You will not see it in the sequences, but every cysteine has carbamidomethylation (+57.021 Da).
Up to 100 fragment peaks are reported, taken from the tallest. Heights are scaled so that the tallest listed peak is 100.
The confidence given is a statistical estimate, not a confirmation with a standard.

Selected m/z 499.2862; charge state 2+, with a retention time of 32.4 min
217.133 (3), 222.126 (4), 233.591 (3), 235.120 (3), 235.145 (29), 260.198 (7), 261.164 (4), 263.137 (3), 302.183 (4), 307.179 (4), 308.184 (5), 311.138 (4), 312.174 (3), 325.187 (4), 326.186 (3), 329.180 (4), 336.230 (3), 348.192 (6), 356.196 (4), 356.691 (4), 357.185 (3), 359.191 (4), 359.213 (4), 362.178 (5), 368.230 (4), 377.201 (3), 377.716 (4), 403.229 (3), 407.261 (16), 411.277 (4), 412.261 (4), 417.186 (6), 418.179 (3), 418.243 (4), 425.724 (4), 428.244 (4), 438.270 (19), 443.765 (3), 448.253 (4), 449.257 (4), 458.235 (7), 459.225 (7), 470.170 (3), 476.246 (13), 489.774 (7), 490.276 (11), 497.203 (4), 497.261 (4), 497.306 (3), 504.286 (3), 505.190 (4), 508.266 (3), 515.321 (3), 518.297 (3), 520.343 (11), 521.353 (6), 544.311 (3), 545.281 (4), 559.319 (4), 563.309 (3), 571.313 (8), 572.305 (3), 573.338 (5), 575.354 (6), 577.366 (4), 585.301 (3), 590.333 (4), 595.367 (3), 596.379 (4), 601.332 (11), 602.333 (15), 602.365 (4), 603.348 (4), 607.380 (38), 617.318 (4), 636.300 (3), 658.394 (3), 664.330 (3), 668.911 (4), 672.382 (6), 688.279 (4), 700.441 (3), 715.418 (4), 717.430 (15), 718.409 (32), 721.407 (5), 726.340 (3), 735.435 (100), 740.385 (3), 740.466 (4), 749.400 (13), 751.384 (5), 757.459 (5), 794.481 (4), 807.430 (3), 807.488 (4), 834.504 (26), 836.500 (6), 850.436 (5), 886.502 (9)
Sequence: YVQSLFLK
Estimated probability: 99%
Theoretical neutral mass: 996.5644 Da | Precursor mass error: -6.6 ppm | Cleavages seen: 6 of 7 | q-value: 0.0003 | Measured neutral mass: 996.558 Da
Explained peaks:
y6 735.435
y5 607.380
y6-17 718.409
a2 235.145
y7 834.504
y3 407.261
y6-18 717.430
internal QSLF 476.246
y4 520.343
precursor-18^2+ 490.276
y2 260.198
internal SLF 348.192
y6^2+ 368.230
internal QSL 329.180
y6-18^2+ 359.213
b2 263.137

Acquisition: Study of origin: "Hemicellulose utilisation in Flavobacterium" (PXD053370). The sample originates from Flavobacterium sp. F52. The proteins underwent trypsin digestion. Which instrument? Orbitrap Fusion.